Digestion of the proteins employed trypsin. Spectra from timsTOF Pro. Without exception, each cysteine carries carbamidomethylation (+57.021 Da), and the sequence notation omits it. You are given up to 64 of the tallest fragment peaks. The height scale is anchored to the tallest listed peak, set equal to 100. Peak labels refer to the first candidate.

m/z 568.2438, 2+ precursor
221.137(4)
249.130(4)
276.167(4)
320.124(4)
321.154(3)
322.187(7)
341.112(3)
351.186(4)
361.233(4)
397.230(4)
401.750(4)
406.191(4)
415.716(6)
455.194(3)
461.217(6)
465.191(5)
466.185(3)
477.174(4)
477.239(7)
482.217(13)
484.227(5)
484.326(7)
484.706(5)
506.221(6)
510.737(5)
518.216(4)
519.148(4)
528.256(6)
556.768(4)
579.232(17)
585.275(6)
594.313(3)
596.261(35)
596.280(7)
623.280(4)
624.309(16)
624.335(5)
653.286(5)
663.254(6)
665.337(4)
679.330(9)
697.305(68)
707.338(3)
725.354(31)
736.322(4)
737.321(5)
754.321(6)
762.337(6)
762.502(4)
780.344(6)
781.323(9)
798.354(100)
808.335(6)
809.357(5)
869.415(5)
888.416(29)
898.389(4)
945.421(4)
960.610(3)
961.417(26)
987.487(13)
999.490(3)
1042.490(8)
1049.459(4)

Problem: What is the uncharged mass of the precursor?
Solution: 1134.473 Da. Working: subtract the proton mass 1.00728 from the m/z, then multiply by 2.

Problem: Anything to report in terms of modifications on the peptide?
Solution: No, none to report.

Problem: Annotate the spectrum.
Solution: 322.19 y2, 482.22 y3, 596.26 y4, 697.31 y5, 798.35 y6, 961.42 y7, 465.19 y3-NH3, 579.23 y4-NH3, 780.34 y6-H2O, 781.32 y6-NH3, 320.12 b3-H2O, 477.17 TTNC internal

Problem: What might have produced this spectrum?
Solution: SSYTTNCFR
Confidence in the match: high, 99%

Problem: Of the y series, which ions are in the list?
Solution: y2, y3, y4, y5, y6 and y7.